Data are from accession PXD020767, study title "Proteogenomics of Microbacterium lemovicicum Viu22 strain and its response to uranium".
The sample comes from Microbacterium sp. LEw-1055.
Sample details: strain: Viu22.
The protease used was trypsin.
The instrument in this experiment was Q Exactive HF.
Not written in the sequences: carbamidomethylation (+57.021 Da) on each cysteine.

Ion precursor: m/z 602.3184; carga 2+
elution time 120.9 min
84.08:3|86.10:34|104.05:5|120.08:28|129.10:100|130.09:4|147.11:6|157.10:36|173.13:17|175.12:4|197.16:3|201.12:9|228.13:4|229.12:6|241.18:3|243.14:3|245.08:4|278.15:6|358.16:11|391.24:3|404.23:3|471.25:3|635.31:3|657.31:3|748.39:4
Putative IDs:
#1 GVADLLDEIMK | moderate, 75%
#2 GVADLLDELMK | very low, 20%
These differ only by I and L, which have the same mass.
Observed mass: 1202.622 Da
Marked peaks under the best match:
| m/z | ion |
|---|---|
| 84.08 | imm K-NH3 |
| 86.10 | imm L/I |
| 104.05 | imm M |
| 129.10 | a2 |
| 130.09 | y1-NH3 |
| 147.11 | y1 |
| 157.10 | b2 |
| 201.12 | internal-DL-CO |
| 228.13 | b3 |
| 229.12 | internal-DL |
| 243.14 | internal-EI |
| 245.08 | internal-DE |
| 278.15 | y2 |
| 358.16 | internal-LDE |
| 391.24 | y3 |
| 471.25 | internal-LLDE |
| 635.31 | y5 |
| 748.39 | y6 |